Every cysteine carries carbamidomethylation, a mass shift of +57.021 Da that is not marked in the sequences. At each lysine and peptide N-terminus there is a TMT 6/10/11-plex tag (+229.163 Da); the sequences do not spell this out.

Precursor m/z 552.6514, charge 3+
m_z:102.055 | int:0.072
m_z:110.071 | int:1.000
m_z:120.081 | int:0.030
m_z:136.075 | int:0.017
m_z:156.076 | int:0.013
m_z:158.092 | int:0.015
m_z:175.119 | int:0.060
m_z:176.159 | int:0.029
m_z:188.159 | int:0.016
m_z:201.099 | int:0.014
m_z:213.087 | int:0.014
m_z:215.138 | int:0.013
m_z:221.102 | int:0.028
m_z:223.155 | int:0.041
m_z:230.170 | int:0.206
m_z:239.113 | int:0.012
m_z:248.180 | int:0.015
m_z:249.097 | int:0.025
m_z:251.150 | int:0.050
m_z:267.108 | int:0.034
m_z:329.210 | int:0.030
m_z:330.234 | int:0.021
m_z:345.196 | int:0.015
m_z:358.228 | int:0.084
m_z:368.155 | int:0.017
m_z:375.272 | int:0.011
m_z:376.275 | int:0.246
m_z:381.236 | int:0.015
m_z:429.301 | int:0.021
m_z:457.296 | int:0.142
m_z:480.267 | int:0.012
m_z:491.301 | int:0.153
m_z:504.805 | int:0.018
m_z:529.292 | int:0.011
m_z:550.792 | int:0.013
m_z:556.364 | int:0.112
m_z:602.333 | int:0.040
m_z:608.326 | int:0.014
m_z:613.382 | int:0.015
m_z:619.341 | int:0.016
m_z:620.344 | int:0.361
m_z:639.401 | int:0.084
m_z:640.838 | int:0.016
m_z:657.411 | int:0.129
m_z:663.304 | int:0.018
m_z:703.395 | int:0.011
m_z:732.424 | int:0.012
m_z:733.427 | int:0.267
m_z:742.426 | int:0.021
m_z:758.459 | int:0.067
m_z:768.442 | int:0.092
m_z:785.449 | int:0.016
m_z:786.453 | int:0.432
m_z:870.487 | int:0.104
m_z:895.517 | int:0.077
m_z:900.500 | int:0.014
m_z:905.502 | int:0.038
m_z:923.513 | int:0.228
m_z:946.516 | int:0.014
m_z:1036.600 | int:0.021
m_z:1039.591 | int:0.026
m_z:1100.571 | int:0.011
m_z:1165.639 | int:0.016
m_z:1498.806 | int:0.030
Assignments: 376.275 [y1]; 491.301 [y2]; 620.344 [y3]; 733.427 [y4]; 870.487 [y5]; 1100.571 [y7]; 550.792 [y7++]; 358.228 [b1]; 457.296 [b2]; 556.364 [b3]; 657.411 [b4]; 786.453 [b5]; 923.513 [b6]; 1036.600 [b7]; 1165.639 [b8]; 640.838 [b9++]; 602.333 [y3-H2O]; 639.401 [b4-H2O]; 768.442 [b5-H2O]; 905.502 [b6-H2O]; 330.234 [a1]; 429.301 [a2]; 758.459 [a5]; 895.517 [a6]; 223.155 [HL-CO internal]; 239.113 [EH-CO internal]; 249.097 [EH-H2O internal]; 251.150 [HL internal]; 267.108 [EH internal]; 368.155 [TEH internal]; 102.055 [immonium E]; 110.071 [immonium H]; 230.170 [cleaved tag]
Peptide: QVVTEHLEDK
Certainty: 99%
Could also be: none
PTMs: only the fixed ones; Chemical formula: C67[13C]8H124N16[15N]2O23; Theoretical neutral mass: 1654.9296 Da; Error: +1.7 ppm; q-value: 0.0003; Order not shown by the fragments: none

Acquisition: Taxon: Nematostella vectensis. Proteolytic enzyme: trypsin. The instrument in this experiment was Q Exactive.